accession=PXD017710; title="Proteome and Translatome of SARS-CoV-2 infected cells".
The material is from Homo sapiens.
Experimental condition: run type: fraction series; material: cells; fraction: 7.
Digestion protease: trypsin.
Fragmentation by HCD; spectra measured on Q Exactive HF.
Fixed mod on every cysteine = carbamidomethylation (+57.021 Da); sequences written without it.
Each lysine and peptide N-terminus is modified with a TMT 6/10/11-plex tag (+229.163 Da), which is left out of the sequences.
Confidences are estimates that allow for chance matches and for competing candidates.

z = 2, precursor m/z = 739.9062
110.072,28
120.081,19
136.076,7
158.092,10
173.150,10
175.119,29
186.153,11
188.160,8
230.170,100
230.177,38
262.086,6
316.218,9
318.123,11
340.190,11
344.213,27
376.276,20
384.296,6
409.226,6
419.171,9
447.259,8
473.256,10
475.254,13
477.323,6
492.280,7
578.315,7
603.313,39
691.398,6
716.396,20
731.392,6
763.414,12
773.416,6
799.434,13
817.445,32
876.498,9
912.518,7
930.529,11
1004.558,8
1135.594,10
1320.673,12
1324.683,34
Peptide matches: {"NMQITILTCR": "99%"}
Formula: C59[13C]4H112N17[15N]O18S2; Monoisotopic mass: 1477.7948 Da; Intensity explained: 61%; Cleavages seen: 7 of 9; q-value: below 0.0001; Observed mass: 1477.798 Da; Order not shown by the fragments: L7-C9
Assignments:
110.072,28 unassigned
120.081,19 unassigned
136.076,7 unassigned
158.092,10 y1-NH3
173.150,10 unassigned
175.119,29 y1
186.153,11 unassigned
188.160,8 unassigned
230.170,100 tag ion
230.177,38 unassigned
262.086,6 TC internal
316.218,9 a1
318.123,11 y2-NH3
340.190,11 unassigned
344.213,27 b1
376.276,20 unassigned
384.296,6 unassigned
409.226,6 unassigned
419.171,9 y3-NH3
447.259,8 a2
473.256,10 unassigned
475.254,13 b2
477.323,6 unassigned
492.280,7 unassigned
578.315,7 unassigned
603.313,39 b3
691.398,6 unassigned
716.396,20 b4
731.392,6 p-NH3^2+
763.414,12 y6
773.416,6 unassigned
799.434,13 b5-H2O
817.445,32 b5
876.498,9 y7
912.518,7 b6-H2O
930.529,11 b6
1004.558,8 y8
1135.594,10 y9
1320.673,12 unassigned
1324.683,34 unassigned